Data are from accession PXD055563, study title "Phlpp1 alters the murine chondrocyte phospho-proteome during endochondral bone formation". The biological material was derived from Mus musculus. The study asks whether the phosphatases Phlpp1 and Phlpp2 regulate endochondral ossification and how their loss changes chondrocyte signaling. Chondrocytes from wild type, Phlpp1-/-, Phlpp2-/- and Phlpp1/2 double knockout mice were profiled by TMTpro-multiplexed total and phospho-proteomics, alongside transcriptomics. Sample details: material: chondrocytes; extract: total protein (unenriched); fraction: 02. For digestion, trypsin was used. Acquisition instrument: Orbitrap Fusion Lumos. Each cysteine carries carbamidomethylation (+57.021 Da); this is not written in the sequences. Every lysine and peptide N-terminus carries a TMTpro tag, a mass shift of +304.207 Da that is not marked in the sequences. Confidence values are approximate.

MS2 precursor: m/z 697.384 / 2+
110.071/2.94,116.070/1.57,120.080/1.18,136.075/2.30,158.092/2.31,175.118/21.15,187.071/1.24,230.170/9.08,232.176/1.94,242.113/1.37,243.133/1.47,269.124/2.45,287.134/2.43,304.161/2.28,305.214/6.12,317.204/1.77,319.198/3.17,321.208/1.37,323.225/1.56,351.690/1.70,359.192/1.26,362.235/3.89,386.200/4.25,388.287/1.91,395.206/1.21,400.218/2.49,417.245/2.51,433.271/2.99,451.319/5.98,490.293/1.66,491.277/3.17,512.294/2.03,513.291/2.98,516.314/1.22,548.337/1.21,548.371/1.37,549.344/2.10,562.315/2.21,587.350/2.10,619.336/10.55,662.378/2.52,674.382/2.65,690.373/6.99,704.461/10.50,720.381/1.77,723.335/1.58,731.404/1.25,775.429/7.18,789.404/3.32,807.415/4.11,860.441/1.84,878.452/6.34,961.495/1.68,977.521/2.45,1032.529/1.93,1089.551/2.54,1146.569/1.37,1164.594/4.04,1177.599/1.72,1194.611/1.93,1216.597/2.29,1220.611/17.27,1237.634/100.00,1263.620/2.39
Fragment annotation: y1-NH3 158.092, y1 175.118, y2-NH3 287.134, y2 304.161, tag ion 305.214, int. TSAV 359.192, b1 362.235, y3-NH3 400.218, y3 417.245, b2 433.271, b3 490.293, y4 516.314, y5 587.350, b4 619.336, y6 674.382, b5 720.381, y7 775.429, b6-H2O 789.404, b6 807.415, b7-H2O 860.441, b7 878.452, y9 961.495, b8 977.521, y10 1032.529
Best match: GAGETSAVLER
ID confidence: confident, 99%
PTMs: only the fixed ones
Elemental formula: C52[13C]7H101N15[15N]2O21
Theoretical neutral mass: 1392.7533 Da
Intensity explained: 30%
Backbone bonds with an ion: 10 of 10
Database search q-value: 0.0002
From protein: tRNA (32-2'-O)-methyltransferase regulator THADA (Thada, A8C756)
Location: 868-878
Protein's organism: Mus musculus
Neutral mass: 1392.753 Da
Order not shown by the fragments: none